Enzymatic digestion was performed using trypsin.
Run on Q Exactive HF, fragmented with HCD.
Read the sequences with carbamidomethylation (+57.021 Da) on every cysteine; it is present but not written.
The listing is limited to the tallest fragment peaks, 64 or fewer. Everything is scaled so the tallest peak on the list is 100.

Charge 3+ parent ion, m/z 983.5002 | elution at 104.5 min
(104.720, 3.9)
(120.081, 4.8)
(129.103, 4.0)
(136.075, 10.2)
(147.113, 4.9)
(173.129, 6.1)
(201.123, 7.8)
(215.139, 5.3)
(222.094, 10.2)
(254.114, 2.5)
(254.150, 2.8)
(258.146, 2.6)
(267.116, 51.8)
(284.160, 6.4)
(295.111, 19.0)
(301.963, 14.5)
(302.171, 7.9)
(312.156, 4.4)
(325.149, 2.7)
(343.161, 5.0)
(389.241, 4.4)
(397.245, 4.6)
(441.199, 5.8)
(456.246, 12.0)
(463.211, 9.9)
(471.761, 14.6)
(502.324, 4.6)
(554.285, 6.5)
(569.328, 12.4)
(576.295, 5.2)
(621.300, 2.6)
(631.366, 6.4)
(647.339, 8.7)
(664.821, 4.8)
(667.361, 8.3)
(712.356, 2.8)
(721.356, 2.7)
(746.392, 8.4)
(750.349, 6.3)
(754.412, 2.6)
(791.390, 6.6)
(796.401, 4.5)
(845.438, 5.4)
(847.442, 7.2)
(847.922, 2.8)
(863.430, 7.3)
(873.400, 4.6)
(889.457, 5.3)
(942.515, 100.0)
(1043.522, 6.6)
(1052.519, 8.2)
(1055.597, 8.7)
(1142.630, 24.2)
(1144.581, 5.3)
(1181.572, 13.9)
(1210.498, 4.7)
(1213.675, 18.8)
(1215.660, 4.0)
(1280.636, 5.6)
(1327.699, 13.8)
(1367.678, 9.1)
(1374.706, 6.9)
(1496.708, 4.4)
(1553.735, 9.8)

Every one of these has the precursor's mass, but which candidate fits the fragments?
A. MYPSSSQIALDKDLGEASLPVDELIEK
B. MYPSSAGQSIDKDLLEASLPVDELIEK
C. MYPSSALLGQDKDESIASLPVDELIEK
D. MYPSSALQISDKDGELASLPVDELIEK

C. Per candidate, the matched b and y ions number 14 for A, 14 for B, 17 for C and 15 for D.

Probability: 0.99
Marked peaks: 129.10 is y1-H2O, 136.08 is imm Y, 147.11 is y1, 173.13 is internal SI-CO, 201.12 is internal SI, 258.15 is y2-H2O, 267.12 is a2, 295.11 is b2, 312.16 is internal PVD, 343.16 is internal PSSA, 389.24 is y3, 397.25 is internal SLPV, 441.20 is internal PVDE, 456.25 is internal PSSAL, 471.76 is y8 2+, 502.32 is y4, 554.29 is internal PVDEL, 569.33 is internal PSSALL, 631.37 is y5, 667.36 is internal PVDELI, 746.39 is y6, 750.35 is b7, 863.43 is b8, 942.52 is y8, 1043.52 is y19 2+, 1052.52 is b20 2+, 1055.60 is y9, 1142.63 is y10, 1213.68 is y11, 1280.64 is b24 2+, 1327.70 is y25 2+